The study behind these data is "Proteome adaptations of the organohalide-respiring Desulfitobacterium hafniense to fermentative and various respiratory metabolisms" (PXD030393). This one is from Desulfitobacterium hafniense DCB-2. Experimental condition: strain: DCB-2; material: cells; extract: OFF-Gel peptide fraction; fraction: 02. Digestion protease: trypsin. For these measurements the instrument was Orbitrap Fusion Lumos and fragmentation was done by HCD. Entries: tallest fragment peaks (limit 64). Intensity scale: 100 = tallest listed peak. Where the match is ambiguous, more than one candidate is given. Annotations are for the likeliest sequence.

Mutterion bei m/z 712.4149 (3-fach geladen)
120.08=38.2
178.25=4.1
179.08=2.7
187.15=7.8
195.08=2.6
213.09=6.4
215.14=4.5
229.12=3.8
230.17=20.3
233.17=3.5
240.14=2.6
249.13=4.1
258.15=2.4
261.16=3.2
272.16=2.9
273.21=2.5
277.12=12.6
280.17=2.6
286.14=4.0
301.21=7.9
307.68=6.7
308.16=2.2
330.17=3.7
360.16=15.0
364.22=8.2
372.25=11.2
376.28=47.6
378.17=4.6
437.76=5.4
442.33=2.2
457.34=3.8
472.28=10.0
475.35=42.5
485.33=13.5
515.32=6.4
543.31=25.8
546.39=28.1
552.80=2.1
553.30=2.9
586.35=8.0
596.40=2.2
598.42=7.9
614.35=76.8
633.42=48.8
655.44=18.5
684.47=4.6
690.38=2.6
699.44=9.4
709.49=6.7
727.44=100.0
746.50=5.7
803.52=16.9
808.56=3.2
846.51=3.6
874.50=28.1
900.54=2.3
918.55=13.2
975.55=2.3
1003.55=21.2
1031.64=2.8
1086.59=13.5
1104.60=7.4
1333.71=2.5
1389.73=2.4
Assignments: 376.28 (y1), 475.35 (y2), 546.39 (y3), 633.42 (y4), 746.50 (y5), 803.52 (y6), 918.55 (y7), 1031.64 (y8), 301.21 (b1), 472.28 (b3), 543.31 (b4), 614.35 (b5), 727.44 (b6), 874.50 (b7), 1003.55 (b8), 1104.60 (b9), 1389.73 (b12), 457.34 (y2-H2O), 900.54 (y7-H2O), 1086.59 (b9-H2O), 273.21 (a1), 515.32 (a4), 586.35 (a5), 699.44 (a6), 846.51 (a7), 975.55 (a8), 187.15 (internal TL-CO), 215.14 (internal TL), 229.12 (internal LD), 233.17 (internal LF-CO), 240.14 (internal GLS-H2O), 249.13 (internal FE-CO), 258.15 (internal GLS), 261.16 (internal LF), 272.16 (internal LSA), 277.12 (internal FE), 286.14 (internal LDG), 330.17 (internal TLD), 360.16 (internal FET-H2O), 378.17 (internal FET), 120.08 (Imm-F), 230.17 (cleaved tag)
Likeliest peptide: [TMT6plex]-AGNAALFETLDGLSAVK[TMT6plex]
Estimated probability: 99%
Monoisotopic mass: 2134.2040 Da | Bond coverage: 15 of 16 | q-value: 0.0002 | Protein match: Peptidase C45 acyl-coenzyme A:6-aminopenicillanic acid acyl-transferase (Dhaf_3984, B8FSY1) | Residues: 219-235 | Protein's organism: Desulfitobacterium hafniense | Neutral mass: 2134.223 Da